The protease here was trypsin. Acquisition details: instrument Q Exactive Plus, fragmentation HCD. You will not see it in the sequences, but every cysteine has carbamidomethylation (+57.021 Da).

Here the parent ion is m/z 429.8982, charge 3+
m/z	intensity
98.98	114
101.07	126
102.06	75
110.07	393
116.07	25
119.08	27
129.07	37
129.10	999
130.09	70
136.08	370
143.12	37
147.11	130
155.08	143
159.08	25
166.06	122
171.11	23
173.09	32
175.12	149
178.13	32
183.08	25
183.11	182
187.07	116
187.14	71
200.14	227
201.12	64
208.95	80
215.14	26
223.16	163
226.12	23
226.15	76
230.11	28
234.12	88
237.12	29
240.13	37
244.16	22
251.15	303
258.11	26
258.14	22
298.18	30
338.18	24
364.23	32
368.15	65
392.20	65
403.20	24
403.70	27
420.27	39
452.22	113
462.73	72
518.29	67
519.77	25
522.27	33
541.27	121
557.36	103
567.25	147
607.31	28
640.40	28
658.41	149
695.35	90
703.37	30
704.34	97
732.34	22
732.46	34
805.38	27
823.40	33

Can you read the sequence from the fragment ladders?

The precursor m/z of 429.8982 at charge 3+ translates to a neutral mass of 1286.673 Da.

y fragments, read from the C-terminus, starting with one water and one proton (19.018):
y1 175.12: +156.10 = R
y2 338.18: +163.06 = Y
y3 452.22: +114.04 = N
y4 567.25: +115.03 = D
y5 695.35: +128.10 = K
y6 823.40: +128.05 = Q
Spacing between the final y ion and MH+: 464.28 = a gap, not read here

Starting from a proton (1.007), the b series reads from the N-terminus:
b2 251.15: +250.14 = a gap (could be H + L/I, in either order)
b3 364.23: +113.08 = L/I

Given the precursor mass, the b ion at 364.23 and the y ion at 823.40 break bonds that are 101.06 apart: T

Putting the steps together: [250.14 Da]LTQKDNYR. This is not a full sequence. L = Leu or Ile.

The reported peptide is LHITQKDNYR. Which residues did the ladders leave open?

250.14 Da is LH, whose residues add up to 250.143.
Whole peptide: calculated 1286.673 Da, measured 1286.673.

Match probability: 0.99
Peak identities: 175.12 y1 | 338.18 y2 | 452.22 y3 | 567.25 y4 | 695.35 y5 | 823.40 y6 | 462.73 y7^2+ | 392.20 y9^3+ | 251.15 b2 | 364.23 b3 | 403.20 y6-H2O^2+ | 403.70 y6-NH3^2+ | 223.16 a2 | 101.07 imm(Q) | 110.07 imm(H) | 136.08 imm(Y)